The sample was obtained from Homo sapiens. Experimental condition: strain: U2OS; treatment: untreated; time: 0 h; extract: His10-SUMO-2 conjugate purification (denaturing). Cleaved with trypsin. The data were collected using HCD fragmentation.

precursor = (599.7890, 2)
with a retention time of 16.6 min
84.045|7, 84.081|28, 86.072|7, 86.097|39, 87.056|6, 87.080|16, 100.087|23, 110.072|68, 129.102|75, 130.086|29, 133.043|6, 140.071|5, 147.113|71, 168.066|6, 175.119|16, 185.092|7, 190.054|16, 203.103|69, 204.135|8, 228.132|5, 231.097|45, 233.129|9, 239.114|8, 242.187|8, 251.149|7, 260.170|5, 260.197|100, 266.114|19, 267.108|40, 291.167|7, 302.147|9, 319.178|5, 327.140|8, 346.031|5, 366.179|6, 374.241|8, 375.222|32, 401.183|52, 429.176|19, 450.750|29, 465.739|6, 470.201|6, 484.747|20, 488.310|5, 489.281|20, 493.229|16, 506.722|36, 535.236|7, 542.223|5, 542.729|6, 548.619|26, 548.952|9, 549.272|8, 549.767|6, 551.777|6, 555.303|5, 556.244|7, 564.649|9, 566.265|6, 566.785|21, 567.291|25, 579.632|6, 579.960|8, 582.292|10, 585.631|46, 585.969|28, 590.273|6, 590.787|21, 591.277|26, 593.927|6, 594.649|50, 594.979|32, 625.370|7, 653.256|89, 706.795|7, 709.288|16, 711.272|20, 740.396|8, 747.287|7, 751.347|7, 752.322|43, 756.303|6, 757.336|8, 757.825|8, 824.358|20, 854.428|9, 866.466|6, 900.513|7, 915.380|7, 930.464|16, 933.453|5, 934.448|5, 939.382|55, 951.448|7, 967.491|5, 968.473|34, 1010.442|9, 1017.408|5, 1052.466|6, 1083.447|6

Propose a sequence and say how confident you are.
TENNDHIN[Deamidated]LK
Chance of being right: 99%
Other possibilities: none

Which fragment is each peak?
mz,ion
84.045,Imm-E-H2O
84.081,Imm-K-NH3
86.097,Imm-L/I
87.056,Imm-N
110.072,Imm-H
129.102,y1-H2O
130.086,y1-NH3
147.113,y1
203.103,a2
231.097,b2
242.187,y2-H2O
260.197,y2
366.179,internal DHI
375.222,y3
470.201,b8++
484.747,y8++
488.310,y4
549.272,y9++
590.787,precursor-H2O++
591.277,precursor-NH3++
625.370,y5
711.272,b6
740.396,y6
824.358,b7
854.428,y7
939.382,b8
951.448,y8-NH3
968.473,y8
1052.466,b9